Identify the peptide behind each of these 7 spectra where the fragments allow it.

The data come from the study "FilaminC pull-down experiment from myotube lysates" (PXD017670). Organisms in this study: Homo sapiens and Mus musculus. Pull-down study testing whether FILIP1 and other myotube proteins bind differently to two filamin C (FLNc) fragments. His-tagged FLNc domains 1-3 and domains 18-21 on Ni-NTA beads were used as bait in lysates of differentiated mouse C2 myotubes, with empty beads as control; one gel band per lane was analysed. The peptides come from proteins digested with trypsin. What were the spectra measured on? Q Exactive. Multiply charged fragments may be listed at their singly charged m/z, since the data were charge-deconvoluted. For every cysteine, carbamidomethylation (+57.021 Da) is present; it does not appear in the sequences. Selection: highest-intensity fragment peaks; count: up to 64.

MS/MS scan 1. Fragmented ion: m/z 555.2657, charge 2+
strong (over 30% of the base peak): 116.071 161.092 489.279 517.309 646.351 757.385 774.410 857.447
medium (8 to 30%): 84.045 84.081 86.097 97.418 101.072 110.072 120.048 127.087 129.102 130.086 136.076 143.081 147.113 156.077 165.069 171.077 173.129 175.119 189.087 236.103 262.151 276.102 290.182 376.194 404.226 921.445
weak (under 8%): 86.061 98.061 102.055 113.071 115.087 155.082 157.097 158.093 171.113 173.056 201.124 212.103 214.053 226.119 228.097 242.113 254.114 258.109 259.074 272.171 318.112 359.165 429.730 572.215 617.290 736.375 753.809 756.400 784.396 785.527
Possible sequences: no reliable match

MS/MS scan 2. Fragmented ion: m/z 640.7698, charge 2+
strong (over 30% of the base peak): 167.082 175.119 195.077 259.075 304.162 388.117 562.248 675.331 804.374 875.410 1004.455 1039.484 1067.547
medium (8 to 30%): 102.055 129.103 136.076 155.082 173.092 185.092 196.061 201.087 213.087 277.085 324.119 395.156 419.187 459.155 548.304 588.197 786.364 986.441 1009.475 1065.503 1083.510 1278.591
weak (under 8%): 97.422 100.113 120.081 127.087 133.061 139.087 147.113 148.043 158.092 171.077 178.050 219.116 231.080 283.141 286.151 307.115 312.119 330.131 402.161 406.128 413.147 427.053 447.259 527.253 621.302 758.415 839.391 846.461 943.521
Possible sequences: not identified

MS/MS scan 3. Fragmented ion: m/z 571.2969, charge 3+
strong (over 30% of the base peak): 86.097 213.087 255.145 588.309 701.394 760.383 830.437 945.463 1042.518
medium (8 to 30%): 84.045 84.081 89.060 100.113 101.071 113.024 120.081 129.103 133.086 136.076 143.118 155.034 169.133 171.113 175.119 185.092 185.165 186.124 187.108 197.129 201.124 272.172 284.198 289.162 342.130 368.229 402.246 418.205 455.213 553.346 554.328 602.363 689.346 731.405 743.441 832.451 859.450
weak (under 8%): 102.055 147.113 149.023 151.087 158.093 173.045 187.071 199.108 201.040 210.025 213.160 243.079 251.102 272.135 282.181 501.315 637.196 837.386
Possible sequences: not identified

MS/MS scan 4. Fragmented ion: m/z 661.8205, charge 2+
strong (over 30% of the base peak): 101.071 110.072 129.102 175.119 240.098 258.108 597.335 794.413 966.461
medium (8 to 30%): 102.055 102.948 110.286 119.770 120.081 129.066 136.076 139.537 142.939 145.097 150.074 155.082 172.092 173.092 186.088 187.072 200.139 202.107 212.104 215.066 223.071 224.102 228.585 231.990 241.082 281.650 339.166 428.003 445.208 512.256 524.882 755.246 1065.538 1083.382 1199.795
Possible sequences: {"EQVGDQYQTVR": "85%"}
Peaks accounted for:
101.07  imm(Q)
102.06  a1
136.08  imm(Y)
175.12  y1
240.10  b2-18
241.08  b2-17
258.11  b2
339.17  b3-18
794.41  y6
966.46  y8
1065.54  y9

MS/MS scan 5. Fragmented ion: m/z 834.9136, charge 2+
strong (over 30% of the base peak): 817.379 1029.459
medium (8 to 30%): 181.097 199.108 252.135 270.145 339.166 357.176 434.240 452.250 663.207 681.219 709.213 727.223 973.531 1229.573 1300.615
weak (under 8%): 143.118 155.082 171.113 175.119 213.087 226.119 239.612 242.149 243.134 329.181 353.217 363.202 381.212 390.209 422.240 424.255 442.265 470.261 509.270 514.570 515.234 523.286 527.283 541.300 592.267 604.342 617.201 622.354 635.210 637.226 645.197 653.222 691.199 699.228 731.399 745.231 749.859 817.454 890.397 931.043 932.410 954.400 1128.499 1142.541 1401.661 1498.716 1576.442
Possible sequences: unidentified

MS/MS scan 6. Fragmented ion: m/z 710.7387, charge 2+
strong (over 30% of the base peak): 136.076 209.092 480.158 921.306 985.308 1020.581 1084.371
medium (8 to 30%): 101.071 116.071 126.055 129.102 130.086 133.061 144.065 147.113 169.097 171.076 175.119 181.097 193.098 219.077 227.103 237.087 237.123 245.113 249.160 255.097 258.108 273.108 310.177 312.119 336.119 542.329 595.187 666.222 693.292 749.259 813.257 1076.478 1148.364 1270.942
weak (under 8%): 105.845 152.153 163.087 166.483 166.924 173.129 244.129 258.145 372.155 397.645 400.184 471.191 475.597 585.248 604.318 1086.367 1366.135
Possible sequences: unknown

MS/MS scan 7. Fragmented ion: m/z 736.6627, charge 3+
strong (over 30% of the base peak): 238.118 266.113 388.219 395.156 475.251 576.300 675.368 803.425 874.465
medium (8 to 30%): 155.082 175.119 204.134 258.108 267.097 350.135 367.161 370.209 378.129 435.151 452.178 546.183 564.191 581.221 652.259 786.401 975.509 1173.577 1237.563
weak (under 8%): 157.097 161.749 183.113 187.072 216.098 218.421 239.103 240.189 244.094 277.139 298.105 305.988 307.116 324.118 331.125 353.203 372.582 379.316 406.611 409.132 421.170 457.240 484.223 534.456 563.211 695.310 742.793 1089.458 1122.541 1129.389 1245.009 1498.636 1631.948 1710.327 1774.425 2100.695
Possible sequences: no confident match